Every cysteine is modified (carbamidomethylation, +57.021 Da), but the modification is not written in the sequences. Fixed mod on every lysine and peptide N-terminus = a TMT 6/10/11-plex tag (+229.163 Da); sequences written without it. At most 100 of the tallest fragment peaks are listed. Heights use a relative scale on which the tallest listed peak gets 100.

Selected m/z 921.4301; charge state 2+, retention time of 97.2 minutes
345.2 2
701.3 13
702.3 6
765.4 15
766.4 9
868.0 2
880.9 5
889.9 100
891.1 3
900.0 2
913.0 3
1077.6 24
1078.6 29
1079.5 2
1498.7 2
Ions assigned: 1077.6 [y10+]; 345.2 [b1+ +D]; 765.4 [b5+]; 766.4 [b5+ 13C]
Putative peptide: DGTM(ox)DPAGTCTTLTR
Confidence: 60%
Not ruled out: n/a
Measured neutral mass: 1840.846 Da

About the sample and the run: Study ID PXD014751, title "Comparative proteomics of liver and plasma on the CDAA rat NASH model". The origin of the sample is Rattus norvegicus. Recorded for this sample: strain: Han Wistar (RjHan:WI); time: 12 weeks on diet; diet: CDAA and CSAA animals mixed in one TMT plex. Protein digestion was performed with trypsin. Instrument and fragmentation method: Orbitrap Fusion Lumos, CID. Fragment m/z values are accurate only to about 0.5.